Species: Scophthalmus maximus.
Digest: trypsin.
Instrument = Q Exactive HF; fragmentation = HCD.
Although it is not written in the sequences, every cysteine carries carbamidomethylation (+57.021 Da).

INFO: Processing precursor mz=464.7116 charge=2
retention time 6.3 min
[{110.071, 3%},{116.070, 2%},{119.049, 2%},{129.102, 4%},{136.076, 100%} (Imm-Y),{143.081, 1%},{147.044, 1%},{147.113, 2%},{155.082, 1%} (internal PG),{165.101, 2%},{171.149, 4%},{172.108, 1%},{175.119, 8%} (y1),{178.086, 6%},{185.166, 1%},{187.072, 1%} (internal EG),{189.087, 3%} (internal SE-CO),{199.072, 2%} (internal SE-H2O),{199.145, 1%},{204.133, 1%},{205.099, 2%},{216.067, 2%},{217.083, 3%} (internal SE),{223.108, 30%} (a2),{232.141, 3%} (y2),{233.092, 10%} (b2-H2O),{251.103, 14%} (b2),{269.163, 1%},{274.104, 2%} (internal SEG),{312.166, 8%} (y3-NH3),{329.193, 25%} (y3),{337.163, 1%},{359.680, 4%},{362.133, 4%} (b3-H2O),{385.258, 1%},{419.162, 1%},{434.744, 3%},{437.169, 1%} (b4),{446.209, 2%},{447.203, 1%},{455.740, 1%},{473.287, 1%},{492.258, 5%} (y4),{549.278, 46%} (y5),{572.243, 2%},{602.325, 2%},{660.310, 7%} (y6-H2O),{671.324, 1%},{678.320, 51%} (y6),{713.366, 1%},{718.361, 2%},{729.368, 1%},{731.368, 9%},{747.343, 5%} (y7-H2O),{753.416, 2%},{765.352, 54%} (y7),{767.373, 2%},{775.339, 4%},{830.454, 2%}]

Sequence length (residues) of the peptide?
8 residues in total.

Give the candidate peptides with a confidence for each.
1. YSEGYPGR (99%)

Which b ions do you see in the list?
b2 and b4.

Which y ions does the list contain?
y1, y2, y3, y4, y5, y6 and y7.

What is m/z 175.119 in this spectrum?
Identity of m/z 175.119: y1 - the last residue (R), charge 1+.